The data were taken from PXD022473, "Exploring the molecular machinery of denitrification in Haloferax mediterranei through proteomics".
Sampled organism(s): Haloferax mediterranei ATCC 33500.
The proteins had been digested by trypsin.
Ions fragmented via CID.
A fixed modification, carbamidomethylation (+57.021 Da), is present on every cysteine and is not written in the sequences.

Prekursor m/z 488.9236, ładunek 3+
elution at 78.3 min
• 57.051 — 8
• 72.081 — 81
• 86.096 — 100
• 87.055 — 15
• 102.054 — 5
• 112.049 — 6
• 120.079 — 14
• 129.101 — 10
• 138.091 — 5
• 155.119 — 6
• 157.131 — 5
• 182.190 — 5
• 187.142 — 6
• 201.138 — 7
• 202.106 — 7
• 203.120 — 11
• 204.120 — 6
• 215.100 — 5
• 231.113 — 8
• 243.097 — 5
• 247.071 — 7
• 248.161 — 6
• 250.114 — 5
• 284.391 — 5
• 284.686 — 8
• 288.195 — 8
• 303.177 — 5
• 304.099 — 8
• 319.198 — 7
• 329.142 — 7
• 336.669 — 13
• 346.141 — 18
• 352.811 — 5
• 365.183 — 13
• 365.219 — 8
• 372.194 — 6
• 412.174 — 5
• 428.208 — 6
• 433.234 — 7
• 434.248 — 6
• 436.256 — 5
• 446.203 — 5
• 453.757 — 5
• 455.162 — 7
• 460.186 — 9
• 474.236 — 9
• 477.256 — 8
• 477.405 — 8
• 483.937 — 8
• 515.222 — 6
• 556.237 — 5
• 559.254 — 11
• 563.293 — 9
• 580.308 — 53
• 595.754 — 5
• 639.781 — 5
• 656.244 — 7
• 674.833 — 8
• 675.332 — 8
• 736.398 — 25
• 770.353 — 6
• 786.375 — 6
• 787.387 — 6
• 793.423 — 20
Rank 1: VMDVNLGGVFNATK
Reliability: 99%
Molecular formula: C64H105N17O20S; Monoisotopic mass: 1463.7442 Da; Error: +3.2 ppm; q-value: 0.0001; Precursor neutral mass: 1463.749 Da; Order taken from the database: V1-M2, V4-N5, T13-K14
Peak assignments: 248.161 y2+, 319.198 y3+, 433.234 y4+, 580.308 y5+, 736.398 y7+, 793.423 y8+, 453.757 y9++, 231.113 b2+, 346.141 b3+, 559.254 b5+, 786.375 b8+, 129.101 y1-H2O+, 563.293 y5-NH3+, 674.833 y13-NH3++, 203.120 a2+, 215.100 DV internal, 329.142 DVN internal, 460.186 MDVN internal, 72.081 imm. V, 86.096 imm. L/I, 87.055 imm. N, 120.079 imm. F, 675.332 y13-NH3++ M+1